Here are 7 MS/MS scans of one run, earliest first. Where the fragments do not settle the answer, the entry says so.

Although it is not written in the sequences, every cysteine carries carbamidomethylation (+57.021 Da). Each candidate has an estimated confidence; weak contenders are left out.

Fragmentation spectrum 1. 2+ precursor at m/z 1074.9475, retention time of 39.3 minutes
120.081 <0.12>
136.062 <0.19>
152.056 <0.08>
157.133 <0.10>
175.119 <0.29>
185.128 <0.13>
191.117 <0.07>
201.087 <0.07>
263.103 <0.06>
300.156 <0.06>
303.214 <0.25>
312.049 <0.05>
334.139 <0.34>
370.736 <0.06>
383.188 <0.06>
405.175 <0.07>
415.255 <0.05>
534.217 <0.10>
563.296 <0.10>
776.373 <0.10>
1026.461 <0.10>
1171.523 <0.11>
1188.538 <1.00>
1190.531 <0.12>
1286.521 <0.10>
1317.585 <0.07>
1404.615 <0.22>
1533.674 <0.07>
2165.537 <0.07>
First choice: IAFDAESEPNNSSGS(+79.97)MEKR (0.45) / IAFDAESEPNNSS(+79.97)GSMEKR (0.40) / IAFDAESEPNNS(+79.97)SGSMEKR (0.10)
The peaks do not settle the modification site.
Taxon: Mus musculus
What each peak is, taking the likeliest candidate: 334.139 = AFD internal, 175.119 = y(1), 303.214 = y(2), 1404.615 = y(13)-H3PO4, 185.128 = b(2), 120.081 = imm. F, 1286.521 = y(11), 157.133 = a(2), 563.296 = y(4), 776.373 = y(7)-H3PO4, 1317.585 = y(12)-H3PO4, 1533.674 = y(14)-H3PO4, 201.087 = AE internal, 405.175 = AFDA internal, 263.103 = FD internal

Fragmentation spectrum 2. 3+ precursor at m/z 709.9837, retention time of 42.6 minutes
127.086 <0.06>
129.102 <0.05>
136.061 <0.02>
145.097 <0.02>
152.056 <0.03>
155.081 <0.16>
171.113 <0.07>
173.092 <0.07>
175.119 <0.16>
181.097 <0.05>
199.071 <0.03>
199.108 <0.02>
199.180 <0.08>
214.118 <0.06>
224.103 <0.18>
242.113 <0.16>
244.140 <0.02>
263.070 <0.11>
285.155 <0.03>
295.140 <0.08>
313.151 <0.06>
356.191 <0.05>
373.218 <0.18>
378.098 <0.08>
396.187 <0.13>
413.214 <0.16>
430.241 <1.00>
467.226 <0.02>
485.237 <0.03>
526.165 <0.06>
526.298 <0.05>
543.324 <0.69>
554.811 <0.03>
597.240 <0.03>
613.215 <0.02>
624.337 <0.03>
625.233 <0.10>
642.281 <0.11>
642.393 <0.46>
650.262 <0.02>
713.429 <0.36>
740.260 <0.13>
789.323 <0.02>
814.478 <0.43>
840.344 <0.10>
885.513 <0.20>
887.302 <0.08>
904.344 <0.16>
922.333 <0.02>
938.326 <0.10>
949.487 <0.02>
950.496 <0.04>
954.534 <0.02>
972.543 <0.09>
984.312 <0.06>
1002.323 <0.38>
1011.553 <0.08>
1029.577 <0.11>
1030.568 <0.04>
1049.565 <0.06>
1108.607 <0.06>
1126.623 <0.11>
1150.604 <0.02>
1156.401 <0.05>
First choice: SRS(+79.97)DVDM(+15.99)DPGSATAVLGPTR (0.95) / S(+79.97)RSDVDM(+15.99)DPGSATAVLGPTR (0.05)
The peaks do not settle the modification site.
Modifications: phosphorylation on S3 and oxidation on M7; Mass error: -0.5 ppm; Order not shown by the fragments: S1-R2, S3-D4, P18-T19
What each peak is, taking the likeliest candidate: 430.241 = y(4), 543.324 = y(5), 642.393 = y(6), 814.478 = y(8), 1002.323 = b(8), 713.429 = y(7), 885.513 = y(9), 224.103 = PGS-H2O internal, 373.218 = y(3), 175.119 = y(1), 904.344 = b(8)-H3PO4, 242.113 = PGS internal, 155.081 = PG internal, 413.214 = y(4)-NH3, 740.260 = b(6), 263.070 = DM(+15.99) internal, 1029.577 = y(11), 1126.623 = y(12), 642.281 = b(6)-H3PO4, 938.326 = b(8)-CH4SO, 625.233 = b(5), 972.543 = y(10), 887.302 = b(7), 378.098 = DM(+15.99)D internal, 1011.553 = y(11)-H2O, 173.092 = AT internal, 171.113 = AV internal, 127.086 = PG-CO internal, 526.165 = b(4), 984.312 = b(8)-H2O, 313.151 = PGSA internal, 1108.607 = y(12)-H2O, 356.191 = y(3)-NH3, 526.298 = y(5)-NH3, 181.097 = PT-H2O internal, 1156.401 = b(10), 485.237 = PGSATA internal, 597.240 = a(5), 554.811 = y(12)-H2O 2+, 613.215 = b(11)-H2O 2+, 145.097 = AT-CO internal, 789.323 = b(7)-H3PO4, 199.108 = PT internal, 244.140 = b(2), 954.534 = y(10)-H2O

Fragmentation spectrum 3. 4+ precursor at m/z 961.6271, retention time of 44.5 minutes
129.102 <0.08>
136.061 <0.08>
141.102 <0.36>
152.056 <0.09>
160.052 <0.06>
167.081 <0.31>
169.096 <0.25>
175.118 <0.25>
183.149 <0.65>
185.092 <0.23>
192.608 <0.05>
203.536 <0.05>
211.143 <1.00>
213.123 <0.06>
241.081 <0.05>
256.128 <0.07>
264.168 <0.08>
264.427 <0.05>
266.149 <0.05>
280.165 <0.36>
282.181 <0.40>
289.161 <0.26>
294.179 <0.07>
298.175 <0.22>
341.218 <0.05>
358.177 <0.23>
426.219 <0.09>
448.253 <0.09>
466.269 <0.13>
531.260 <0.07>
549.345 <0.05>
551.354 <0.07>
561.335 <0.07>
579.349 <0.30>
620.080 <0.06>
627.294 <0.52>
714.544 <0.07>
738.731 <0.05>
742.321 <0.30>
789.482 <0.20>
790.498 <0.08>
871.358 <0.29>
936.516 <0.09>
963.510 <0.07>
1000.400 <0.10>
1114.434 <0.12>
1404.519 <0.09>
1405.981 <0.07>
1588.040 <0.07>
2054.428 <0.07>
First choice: LPAPSLPLM(+15.99)MEGNGNGHEHCS(+79.97)DCENEEDNSHNR (0.65) / LPAPSLPLMM(+15.99)EGNGNGHEHCS(+79.97)DCENEEDNSHNR (0.25)
The peaks do not settle the modification site.
Taxon: Mus musculus
What each peak is, taking the likeliest candidate: 211.143 = b(2), 183.149 = a(2), 627.294 = y(5), 282.181 = b(3), 141.102 = PA-CO internal, 280.165 = PSL-H2O internal, 167.081 = PS-H2O internal, 579.349 = b(6), 742.321 = y(6), 871.358 = y(7), 289.161 = y(2), 169.096 = PA internal, 175.118 = y(1), 358.177 = PLM(+15.99) internal, 185.092 = PS internal, 298.175 = PSL internal, 789.482 = b(8), 466.269 = b(5), 1000.400 = y(8), 426.219 = y(3), 448.253 = b(5)-H2O, 936.516 = b(9), 264.168 = b(3)-H2O, 551.354 = a(6), 256.128 = APS internal, 561.335 = b(6)-H2O, 266.149 = PAP internal

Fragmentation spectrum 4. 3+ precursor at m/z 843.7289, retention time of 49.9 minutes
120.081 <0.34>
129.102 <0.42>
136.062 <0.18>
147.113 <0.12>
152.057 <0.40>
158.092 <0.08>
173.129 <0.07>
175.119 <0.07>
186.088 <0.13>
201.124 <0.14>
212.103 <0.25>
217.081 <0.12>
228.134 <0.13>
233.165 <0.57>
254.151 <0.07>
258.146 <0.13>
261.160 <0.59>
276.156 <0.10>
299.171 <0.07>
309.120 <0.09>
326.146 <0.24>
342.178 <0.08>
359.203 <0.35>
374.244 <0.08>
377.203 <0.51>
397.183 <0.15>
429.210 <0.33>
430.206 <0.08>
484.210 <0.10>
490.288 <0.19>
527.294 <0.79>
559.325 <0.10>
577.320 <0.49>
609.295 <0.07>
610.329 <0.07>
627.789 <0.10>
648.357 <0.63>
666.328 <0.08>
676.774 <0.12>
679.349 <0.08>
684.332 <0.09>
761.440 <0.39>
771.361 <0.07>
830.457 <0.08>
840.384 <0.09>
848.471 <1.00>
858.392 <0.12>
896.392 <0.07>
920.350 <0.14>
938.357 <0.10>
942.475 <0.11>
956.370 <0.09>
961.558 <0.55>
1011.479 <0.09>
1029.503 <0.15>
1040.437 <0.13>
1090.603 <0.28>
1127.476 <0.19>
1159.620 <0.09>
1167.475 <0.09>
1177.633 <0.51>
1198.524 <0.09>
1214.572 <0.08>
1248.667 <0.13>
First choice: SSKGS(+79.97)PTGSSPNNASELSLASLTEK (0.65) / SS(+79.97)KGSPTGSSPNNASELSLASLTEK (0.20) / S(+79.97)SKGSPTGSSPNNASELSLASLTEK (0.10)
The peaks do not settle the modification site.
Taxon: Mus musculus
What each peak is, taking the likeliest candidate: 848.471 = y(8), 648.357 = y(6), 961.558 = y(9), 1177.633 = y(11), 377.203 = y(3), 577.320 = y(5), 129.102 = y(1)-H2O, 761.440 = y(7), 429.210 = b(5)-H3PO4, 1090.603 = y(10), 212.103 = PN internal, 326.146 = PNN internal, 490.288 = y(4), 397.183 = PNNA internal, 201.124 = LS internal, 186.088 = NA internal, 258.146 = y(2)-H2O, 1248.667 = y(12), 858.392 = b(10)-H3PO4, 147.113 = y(1), 217.081 = SE internal, 676.774 = b(14) 2+, 276.156 = y(2), 938.357 = b(10)-H2O, 627.789 = b(14)-H3PO4 2+, 956.370 = b(10), 684.332 = b(8)-H3PO4, 1167.475 = b(12), 1159.620 = y(11)-H2O, 830.457 = y(8)-H2O, 342.178 = b(4)-H2O, 158.092 = NA-CO internal, 173.129 = LS-CO internal, 771.361 = b(9)-H3PO4

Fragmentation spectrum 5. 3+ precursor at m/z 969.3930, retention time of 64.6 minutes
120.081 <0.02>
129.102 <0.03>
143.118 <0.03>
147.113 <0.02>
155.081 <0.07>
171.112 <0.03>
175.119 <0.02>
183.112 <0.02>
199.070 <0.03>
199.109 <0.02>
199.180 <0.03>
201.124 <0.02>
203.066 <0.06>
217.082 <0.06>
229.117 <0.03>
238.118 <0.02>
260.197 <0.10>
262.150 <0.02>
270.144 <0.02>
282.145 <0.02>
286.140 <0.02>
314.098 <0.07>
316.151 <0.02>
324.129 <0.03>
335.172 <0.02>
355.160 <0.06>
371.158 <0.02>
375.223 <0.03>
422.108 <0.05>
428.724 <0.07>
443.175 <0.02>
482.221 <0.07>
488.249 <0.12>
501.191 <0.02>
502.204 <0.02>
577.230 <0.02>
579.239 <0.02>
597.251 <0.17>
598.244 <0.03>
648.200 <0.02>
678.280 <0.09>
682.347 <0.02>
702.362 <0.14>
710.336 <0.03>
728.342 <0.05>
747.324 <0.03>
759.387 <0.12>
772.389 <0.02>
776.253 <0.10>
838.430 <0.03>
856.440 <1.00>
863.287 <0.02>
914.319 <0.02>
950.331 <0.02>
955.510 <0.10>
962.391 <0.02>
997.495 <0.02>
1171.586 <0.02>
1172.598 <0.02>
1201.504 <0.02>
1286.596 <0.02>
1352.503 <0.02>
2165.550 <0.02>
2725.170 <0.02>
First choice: AS(+79.97)NS(+79.97)PEQSSCLEGLDSEVPGPTEDLK (0.95)
Modifications: phosphorylation on S2 and phosphorylation on S4; Mass error: -1.4 ppm; Taxon: Mus musculus; Order not shown by the fragments: A1-D15, S16-E17, P21-E23
What each peak is: 856.440 = y(8), 597.251 = PGPTED internal, 702.362 = y(6), 759.387 = y(7), 776.253 = b(7)-H3PO4, 260.197 = y(2), 955.510 = y(9), 428.724 = y(8) 2+, 482.221 = PGPTE internal, 155.081 = PG internal, 217.082 = SE internal, 355.160 = PEQ internal, 203.066 = DS internal, 422.108 = b(4)-H3PO4, 838.430 = y(8)-H2O, 171.112 = GL internal, 229.117 = LD internal, 129.102 = y(1)-H2O, 199.070 = SE-H2O internal, 375.223 = y(3), 143.118 = GL-CO internal, 147.113 = y(1), 316.151 = LDS internal, 1172.598 = y(11) isotope, 648.200 = b(6)-H3PO4, 863.287 = b(8)-H3PO4, 1171.586 = y(11), 201.124 = LD-CO internal, 443.175 = PTED internal, 286.140 = GLD internal, 199.109 = PT internal, 950.331 = b(9)-H3PO4

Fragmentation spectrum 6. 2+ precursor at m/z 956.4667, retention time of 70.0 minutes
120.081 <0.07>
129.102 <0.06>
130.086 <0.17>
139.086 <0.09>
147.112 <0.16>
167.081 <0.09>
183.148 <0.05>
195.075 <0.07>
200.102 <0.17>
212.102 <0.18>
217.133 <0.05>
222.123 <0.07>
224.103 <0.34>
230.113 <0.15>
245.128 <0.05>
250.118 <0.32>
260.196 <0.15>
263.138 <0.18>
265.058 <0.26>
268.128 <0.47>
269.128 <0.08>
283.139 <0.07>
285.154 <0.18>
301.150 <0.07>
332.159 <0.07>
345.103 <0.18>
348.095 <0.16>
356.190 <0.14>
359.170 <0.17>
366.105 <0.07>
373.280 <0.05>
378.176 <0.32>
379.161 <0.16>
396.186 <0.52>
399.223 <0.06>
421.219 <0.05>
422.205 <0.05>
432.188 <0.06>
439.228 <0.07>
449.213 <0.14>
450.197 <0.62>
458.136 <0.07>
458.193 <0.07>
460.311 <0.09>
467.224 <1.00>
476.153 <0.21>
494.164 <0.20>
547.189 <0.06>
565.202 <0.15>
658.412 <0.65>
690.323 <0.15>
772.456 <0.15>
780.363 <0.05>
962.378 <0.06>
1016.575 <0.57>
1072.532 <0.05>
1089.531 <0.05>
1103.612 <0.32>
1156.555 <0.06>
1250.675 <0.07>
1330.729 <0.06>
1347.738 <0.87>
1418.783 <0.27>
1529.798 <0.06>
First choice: S(+79.97)PTQAPFSPFNPTSLIK (0.99)
Modifications: phosphorylation on S1; Mass error: +0.5 ppm; Taxon: Mus musculus; Order not shown by the fragments: S1-P2, P9-F10, P12-T13
What each peak is: 467.224 = b(5)-H3PO4, 1347.738 = y(12), 658.412 = y(6), 1016.575 = y(9), 396.186 = b(4)-H3PO4, 268.128 = b(3)-H3PO4, 1103.612 = y(10), 265.058 = b(2), 476.153 = b(4)-H2O, 494.164 = b(4), 212.102 = NP internal, 200.102 = QA internal, 359.170 = PFN internal, 130.086 = y(1)-NH3, 147.112 = y(1), 348.095 = b(3)-H2O, 565.202 = b(5), 260.196 = y(2), 230.113 = TQ internal, 772.456 = y(7), 690.323 = PFSPFN internal, 167.081 = b(2)-H3PO4, 460.311 = y(4), 332.159 = PFS internal, 283.139 = TQA-H2O internal, 301.150 = TQA internal, 366.105 = b(3), 1250.675 = y(11), 120.081 = imm. F, 1529.798 = y(14)-NH3, 547.189 = b(5)-H2O, 129.102 = y(1)-H2O, 399.223 = PTSL internal, 217.133 = PF-CO internal, 245.128 = PF internal, 373.280 = y(3)

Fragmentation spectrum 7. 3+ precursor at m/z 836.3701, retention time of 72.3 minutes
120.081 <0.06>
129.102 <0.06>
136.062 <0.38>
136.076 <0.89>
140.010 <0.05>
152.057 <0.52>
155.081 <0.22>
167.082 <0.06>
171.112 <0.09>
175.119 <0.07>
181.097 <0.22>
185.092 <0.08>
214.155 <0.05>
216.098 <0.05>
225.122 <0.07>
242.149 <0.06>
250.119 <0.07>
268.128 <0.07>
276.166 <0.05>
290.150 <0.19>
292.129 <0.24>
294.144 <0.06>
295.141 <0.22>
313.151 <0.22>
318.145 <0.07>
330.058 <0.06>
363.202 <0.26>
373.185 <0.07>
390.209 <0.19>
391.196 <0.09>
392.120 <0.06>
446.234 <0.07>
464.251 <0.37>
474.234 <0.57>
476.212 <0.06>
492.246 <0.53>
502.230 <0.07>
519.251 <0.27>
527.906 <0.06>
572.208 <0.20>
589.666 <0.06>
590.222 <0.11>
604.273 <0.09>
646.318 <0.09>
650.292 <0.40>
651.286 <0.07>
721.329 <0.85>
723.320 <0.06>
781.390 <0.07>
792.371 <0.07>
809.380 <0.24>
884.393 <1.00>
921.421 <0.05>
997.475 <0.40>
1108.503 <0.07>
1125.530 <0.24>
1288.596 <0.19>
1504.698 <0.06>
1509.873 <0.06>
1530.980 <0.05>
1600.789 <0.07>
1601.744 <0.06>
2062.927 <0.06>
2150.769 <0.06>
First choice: (-17.03)-QLS(+79.97)PTPGYPSQYQLYAMENTR (0.98)
Modifications: cyclisation to pyroglutamate on the N-terminus and phosphorylation on S3; Mass error: +0.4 ppm; Taxon: Mus musculus; Order not shown by the fragments: Q1-L2, P4-T5, P6-Q11
What each peak is: 884.393 = y(7), 136.076 = imm. Y, 721.329 = y(6), 492.246 = b(5)-H3PO4, 650.292 = y(5), 997.475 = y(8), 519.251 = y(4), 1125.530 = y(9), 292.129 = QY internal, 809.380 = b(8)-H3PO4, 155.081 = PG internal, 313.151 = PSQ internal, 295.141 = PSQ-H2O internal, 572.208 = b(5)-H2O, 1288.596 = y(10), 390.209 = y(3), 590.222 = b(5), 646.318 = b(7)-H3PO4, 391.196 = b(4)-H3PO4, 604.273 = PSQYQ internal, 185.092 = PS internal, 318.145 = PGY internal, 502.230 = y(4)-NH3, 373.185 = y(3)-NH3, 175.119 = y(1), 225.122 = b(2), 1108.503 = y(9)-NH3, 392.120 = b(3), 167.082 = PS-H2O internal, 294.144 = b(3)-H3PO4, 476.212 = YPSQ internal, 242.149 = QL internal, 276.166 = y(2), 216.098 = SQ internal, 214.155 = QL-CO internal

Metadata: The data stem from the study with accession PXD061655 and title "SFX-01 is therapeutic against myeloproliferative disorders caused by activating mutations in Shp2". Sample origin: Mus musculus. The study tests whether the sulforaphane complex SFX-01 inhibits hyperactive Shp2 in a Ptpn11 D61G mouse model of Noonan syndrome. For phosphoproteomics, CD11b+ myeloid bone marrow cells from wild-type or Ptpn11 D61G heterozygous mice were treated with PBS or 10 µM SFX-01 for 2 h, and their phosphopeptides were profiled. CD11b+ bone marrow cells lysed in 8 M urea with phosphatase inhibitors; 110 µg protein trypsin-digested; desalting and TiO2 phosphopeptide enrichment on AssayMAP Bravo; nanoLC (60 min gradient) on Q Exactive Plus, data-dependent top15. Sample details: material: CD11b+ myeloid bone marrow cells; genotype: Ptpn11 D61G heterozygous; time: 2 h; medium: serum-free medium; extract: TiO2-enriched phosphopeptides. enzyme=trypsin.